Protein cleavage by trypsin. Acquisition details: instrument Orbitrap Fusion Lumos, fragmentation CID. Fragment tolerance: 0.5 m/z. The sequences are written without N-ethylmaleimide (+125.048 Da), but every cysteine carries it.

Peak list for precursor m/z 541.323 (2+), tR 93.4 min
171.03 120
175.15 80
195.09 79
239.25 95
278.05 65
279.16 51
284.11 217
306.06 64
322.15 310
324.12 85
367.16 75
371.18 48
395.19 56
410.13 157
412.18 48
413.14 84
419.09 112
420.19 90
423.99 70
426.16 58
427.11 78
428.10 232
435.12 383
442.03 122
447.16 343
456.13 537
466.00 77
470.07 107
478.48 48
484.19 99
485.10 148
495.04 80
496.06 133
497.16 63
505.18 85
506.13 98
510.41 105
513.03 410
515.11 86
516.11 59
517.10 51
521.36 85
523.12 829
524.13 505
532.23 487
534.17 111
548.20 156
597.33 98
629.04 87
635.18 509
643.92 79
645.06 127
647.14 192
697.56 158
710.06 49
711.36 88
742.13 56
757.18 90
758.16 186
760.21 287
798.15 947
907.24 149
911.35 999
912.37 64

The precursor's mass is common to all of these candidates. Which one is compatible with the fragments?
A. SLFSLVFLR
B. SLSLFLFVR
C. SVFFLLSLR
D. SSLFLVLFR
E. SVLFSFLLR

Answer: D (SSLFLVLFR).

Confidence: probable, 95%
Fragment annotation: y2 = 322.15, y3 = 435.12, y4 = 534.17, y5^2+ = 324.12, b5 = 548.20, b7 = 760.21, b7-18 = 742.13, y1 or b2 = 175.15, y5 or b6 = 647.14, b8 or y7 = 907.24, precursor-18^2+ = 532.23